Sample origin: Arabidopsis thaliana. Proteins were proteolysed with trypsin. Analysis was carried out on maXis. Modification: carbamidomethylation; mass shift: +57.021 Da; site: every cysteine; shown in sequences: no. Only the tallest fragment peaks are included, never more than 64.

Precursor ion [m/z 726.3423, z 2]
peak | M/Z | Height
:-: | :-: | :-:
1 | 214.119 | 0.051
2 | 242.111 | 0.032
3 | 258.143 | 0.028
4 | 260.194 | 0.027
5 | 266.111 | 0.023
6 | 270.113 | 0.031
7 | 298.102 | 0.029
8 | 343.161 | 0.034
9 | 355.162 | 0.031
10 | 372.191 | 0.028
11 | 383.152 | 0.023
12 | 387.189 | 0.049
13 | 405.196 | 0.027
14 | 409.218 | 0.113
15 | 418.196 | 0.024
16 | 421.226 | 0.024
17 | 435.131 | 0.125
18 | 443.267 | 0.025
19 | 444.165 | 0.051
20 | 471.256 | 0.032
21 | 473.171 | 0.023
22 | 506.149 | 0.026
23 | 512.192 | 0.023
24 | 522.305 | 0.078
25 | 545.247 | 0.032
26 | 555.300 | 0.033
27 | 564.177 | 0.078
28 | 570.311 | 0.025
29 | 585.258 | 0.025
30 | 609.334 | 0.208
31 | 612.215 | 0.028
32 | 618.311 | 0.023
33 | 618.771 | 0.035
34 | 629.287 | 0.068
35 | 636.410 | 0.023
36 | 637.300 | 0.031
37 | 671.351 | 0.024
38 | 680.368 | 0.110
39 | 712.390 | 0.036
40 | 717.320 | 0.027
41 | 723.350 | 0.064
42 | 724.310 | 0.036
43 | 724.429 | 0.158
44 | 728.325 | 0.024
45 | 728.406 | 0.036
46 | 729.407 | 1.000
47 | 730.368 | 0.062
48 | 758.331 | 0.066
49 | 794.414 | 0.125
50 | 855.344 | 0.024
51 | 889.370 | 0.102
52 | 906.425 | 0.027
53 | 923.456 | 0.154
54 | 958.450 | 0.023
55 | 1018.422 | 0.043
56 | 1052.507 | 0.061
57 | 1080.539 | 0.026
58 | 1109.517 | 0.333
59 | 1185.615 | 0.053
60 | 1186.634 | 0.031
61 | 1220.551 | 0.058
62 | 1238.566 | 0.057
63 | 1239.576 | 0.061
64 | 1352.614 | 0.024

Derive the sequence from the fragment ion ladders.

The 2+ precursor ion, m/z 726.3423, has neutral mass 1450.670 Da.

y series, C-terminal residue first, counted from water plus a proton (19.018):
y 409.218: +390.200 = unidentified residues
y 522.305: +113.087 = L/I
y 609.334: +87.029 = S
y 680.368: +71.034 = A
y 794.414: +114.046 = N
y 923.456: +129.042 = E
y 1052.507: +129.051 = E
y 1109.517: +57.010 = G
y 1238.566: +129.049 = E
y 1352.614: +114.048 = N
What is left from the last y ion to MH+: 99.06 = V

Reading from the N-terminal end, the b series starts at a proton (1.007):
b2 214.119: +213.112 = a mass that would fit G + R, or N + V
b3 343.161: +129.042 = E

Putting the steps together: VNEGEENASL[390.200 Da]. This is not a full sequence. L is written for L/I.

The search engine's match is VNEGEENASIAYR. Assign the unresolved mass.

The gap of 390.200 is AYR, calculated 390.202.
The whole peptide comes to 1450.669 Da, against 1450.670 measured.

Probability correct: 99%
Fragment matches:
- 214.119: b2
- 343.161: b3
- 383.152: b4-NH3
- 409.218: y3
- 512.192: b5-NH3
- 522.305: y4
- 609.334: y5
- 680.368: y6
- 794.414: y7
- 906.425: y8-NH3
- 923.456: y8
- 1052.507: y9
- 1109.517: y10
- 1220.551: y11-H2O
- 1238.566: y11
- 1239.576: y11 isotope
- 1352.614: y12